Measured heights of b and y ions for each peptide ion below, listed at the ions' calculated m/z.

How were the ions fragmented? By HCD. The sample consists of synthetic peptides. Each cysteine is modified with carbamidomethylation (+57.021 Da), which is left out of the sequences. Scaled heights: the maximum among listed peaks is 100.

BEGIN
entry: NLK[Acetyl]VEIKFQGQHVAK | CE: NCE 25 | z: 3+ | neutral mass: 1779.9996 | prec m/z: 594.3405
M/Z,INTENSITY,label
147.113,2.0,y1
218.150,2.0,y2
228.134,10.0,b2
398.240,19.0,b3
457.746,2.0,y8 2+
497.308,3.0,b4
521.793,5.0,y9 2+
578.335,9.0,y10 2+
626.351,2.0,b5
639.357,5.0,y6
642.857,24.0,y11 2+
692.391,72.0,y12 2+
732.902,2.0,b12 2+
767.416,3.0,y7
777.444,100.0,y13 2+
782.436,5.0,b13 2+
817.954,2.0,b14 2+
833.986,6.0,y14 2+
914.484,5.0,y8
END

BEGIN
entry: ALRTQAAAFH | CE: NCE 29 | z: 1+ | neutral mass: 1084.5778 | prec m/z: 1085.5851
M/Z,INTENSITY,label
156.077,31.0,y1
303.145,23.0,y2
341.230,34.0,b3
374.182,37.0,y3
445.219,36.0,y4
570.336,29.0,b5
712.410,25.0,b7
745.363,24.0,y7
783.447,36.0,b8
930.516,100.0,b9
END

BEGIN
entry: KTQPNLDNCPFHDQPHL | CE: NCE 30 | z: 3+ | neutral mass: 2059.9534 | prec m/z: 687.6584
M/Z,INTENSITY,label
132.102,14.7,y1
228.134,7.3,b4 2+
230.150,17.6,b2
269.161,35.3,y2
358.208,27.9,b3
366.214,50.0,y3
373.683,14.7,y6 2+
456.233,7.3,b8 2+
494.272,14.7,y4
495.743,25.0,y8 2+
536.248,10.3,b9 2+
569.304,8.8,b5
575.759,8.8,y9 2+
609.299,25.0,y5
632.780,20.6,y10 2+
690.294,17.6,y11 2+
746.358,30.9,y6
746.836,11.8,y12 2+
784.352,22.1,b13 2+
797.415,20.6,b7
803.857,8.8,y13 2+
848.381,52.9,b14 2+
852.383,100.0,y14 2+
893.426,13.2,y7
896.907,19.1,b15 2+
911.458,13.2,b8
966.937,10.3,y16 2+
990.479,41.2,y8
1071.489,5.9,b9
END

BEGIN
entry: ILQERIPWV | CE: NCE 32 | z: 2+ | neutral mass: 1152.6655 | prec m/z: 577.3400
M/Z,INTENSITY,label
118.086,7.0,y1
227.175,16.0,b2
304.166,8.0,y2
320.692,4.0,b5 2+
355.234,4.0,b3
377.235,5.0,b6 2+
401.218,26.0,y3
425.761,6.0,b7 2+
464.256,3.0,y7 2+
484.277,2.0,b4
514.302,2.0,y4
518.801,3.0,b8 2+
520.798,2.0,y8 2+
640.378,34.0,b5
670.404,8.0,y5
753.462,41.0,b6
799.446,30.0,y6
927.505,100.0,y7
1036.594,11.0,b8
1040.589,21.0,y8
END